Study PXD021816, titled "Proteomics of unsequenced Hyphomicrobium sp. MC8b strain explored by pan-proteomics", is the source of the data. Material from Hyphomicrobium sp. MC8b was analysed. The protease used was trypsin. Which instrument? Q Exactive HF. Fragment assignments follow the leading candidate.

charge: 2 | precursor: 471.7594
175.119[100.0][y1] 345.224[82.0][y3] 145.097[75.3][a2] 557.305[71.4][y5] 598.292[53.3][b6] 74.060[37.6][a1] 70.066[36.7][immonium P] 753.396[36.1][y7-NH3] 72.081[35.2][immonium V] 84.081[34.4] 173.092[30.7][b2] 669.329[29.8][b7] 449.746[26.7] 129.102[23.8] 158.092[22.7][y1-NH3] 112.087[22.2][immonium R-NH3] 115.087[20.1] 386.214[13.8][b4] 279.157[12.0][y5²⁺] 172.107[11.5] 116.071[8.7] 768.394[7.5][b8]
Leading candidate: TAGRPDAVR
P(correct): 0.98
Other candidates: none
Modifications: none
Mass error: -0.0 ppm
Matched intensity: 84%
Neutral mass: 941.504 Da
Residues whose order the peaks leave open: T1-A2, G3-R4, P5-D6